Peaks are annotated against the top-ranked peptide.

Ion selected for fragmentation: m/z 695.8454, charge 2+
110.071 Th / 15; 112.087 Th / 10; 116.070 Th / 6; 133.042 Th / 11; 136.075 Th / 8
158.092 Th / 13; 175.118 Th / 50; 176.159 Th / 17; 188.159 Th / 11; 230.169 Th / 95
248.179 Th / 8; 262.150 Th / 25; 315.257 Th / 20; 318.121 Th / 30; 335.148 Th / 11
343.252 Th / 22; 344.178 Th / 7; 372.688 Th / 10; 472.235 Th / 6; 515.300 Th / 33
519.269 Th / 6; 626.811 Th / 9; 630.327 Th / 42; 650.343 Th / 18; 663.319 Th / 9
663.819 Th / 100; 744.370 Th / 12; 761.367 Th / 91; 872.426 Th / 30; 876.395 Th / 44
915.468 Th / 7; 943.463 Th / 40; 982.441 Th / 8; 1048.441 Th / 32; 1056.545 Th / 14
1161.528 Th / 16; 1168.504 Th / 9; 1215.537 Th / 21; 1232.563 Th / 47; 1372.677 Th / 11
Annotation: 175.118 [y1 +R], 335.148 [y2 +C(+57.02)], 519.269 [y4 +AI], 761.367 [y7 +GGQ], 876.395 [y8 +D], 1048.441 [y10 +GD], 343.252 [b1 +(+229.16)-L], 515.300 [b3 +GD], 630.327 [b4 +D], 744.370 [b6 +GG], 872.426 [b7 +Q], 943.463 [b8 +A], 1056.545 [b9 +I], 158.092 [y1-NH3], 318.121 [y2-NH3], 315.257 [a1], 915.468 [a8], 112.087 [imm. R-NH3], 133.042 [imm. C(cam)], 230.169 [cleaved tag]
Putative IDs:
1. (+229.16)-LGDDGGQAIC(+57.02)R (very likely, 90%)
Modifications: a TMT 6/10/11-plex tag on the N-terminus and carbamidomethylation on C10
Precursor mass error: -8.0 ppm
Bond coverage: 8 of 10
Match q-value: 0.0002
Species: Nematostella vectensis
Residues the ladder does not order: G2-D3

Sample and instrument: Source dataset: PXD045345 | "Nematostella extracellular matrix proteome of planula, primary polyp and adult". The biological material was derived from Nematostella vectensis. The sample: material: decellularized mesoglea (extracellular matrix). Digestion of the proteins employed trypsin. MS/MS acquired on Q Exactive.